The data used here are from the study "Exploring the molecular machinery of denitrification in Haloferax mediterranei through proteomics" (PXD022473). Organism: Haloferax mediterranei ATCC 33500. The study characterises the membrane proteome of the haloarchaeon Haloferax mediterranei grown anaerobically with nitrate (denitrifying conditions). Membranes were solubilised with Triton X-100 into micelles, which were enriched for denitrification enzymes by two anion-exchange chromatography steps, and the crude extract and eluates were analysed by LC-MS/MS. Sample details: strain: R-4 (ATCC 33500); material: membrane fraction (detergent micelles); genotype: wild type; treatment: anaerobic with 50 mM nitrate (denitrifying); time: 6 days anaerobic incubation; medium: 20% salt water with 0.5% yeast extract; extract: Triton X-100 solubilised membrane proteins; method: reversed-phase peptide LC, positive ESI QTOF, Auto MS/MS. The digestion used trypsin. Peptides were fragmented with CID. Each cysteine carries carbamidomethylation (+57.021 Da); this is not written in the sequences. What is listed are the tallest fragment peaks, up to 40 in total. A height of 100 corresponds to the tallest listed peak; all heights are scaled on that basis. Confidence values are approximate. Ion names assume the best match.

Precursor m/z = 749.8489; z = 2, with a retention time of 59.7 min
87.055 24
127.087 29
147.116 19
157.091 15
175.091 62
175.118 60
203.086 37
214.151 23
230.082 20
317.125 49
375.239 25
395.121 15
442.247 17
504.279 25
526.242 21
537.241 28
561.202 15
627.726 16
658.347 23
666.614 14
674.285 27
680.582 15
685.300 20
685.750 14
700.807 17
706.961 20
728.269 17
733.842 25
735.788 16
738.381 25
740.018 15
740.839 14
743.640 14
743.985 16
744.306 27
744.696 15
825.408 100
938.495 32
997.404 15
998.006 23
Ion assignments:
* 175.118 = y1 +R
* 375.239 = y3 +SL
* 504.279 = y4 +E
* 738.381 = y6 +YA
* 825.408 = y7 +S
* 938.495 = y8 +I
* 203.086 = b2 +AM
* 317.125 = b3 +N
* 561.202 = b5 +DE
* 674.285 = b6 +I
* 175.091 = a2
* 740.839 = prec-H2O++
* 87.055 = Imm-N
Best candidate: AMNDEISYAESLR (prob. 99%)
Mods: none | Chemical formula: C62H99N17O24S | Precursor mass error: +4.2 ppm | Share of listed intensity explained: 49% | Cleavages seen: 8 of 12 | Protein: phosphoserine phosphatase (serB, I3R8R1) | Species: Haloferax mediterranei